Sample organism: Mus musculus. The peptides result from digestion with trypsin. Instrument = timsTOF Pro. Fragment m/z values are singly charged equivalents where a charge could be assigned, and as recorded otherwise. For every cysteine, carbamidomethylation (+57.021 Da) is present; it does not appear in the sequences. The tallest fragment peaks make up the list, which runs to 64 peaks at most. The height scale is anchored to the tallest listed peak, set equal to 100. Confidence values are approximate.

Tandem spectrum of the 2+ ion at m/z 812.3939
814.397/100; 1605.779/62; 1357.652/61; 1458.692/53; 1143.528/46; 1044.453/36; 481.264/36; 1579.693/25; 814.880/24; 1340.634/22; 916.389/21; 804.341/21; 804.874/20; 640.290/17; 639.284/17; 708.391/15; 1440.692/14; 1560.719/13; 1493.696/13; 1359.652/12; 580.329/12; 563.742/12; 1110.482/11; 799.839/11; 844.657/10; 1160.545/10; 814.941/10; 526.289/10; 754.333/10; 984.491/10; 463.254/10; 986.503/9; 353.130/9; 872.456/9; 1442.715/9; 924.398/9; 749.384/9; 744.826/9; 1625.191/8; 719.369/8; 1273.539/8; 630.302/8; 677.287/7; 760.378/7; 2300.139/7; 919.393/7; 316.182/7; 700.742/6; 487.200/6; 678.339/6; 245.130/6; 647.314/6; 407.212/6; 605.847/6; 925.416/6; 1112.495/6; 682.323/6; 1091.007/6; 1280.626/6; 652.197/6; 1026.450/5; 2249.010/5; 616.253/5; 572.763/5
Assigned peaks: 463.254: y3-H2O, 481.264: y3, 563.742: b9-NH3(2+), 580.329: y4, 639.284: b5, 708.391: y5, 916.389: b7, 1026.450: b8-H2O, 1044.453: b8, 1143.528: b9, 1340.634: b10-NH3, 1357.652: b10, 1440.692: b11-H2O, 1458.692: b11
Assignment: EHCIVNYQVK(hib)TF
Estimated probability: 0.90
Mods: hydroxyisobutyrylation on K10
Formula: C73H110N18O22S
Error: -1.9 ppm
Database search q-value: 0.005
Species: Mus musculus
Measured neutral mass: 1622.773 Da
Residues whose order the peaks leave open: E1-V5, N6-Y7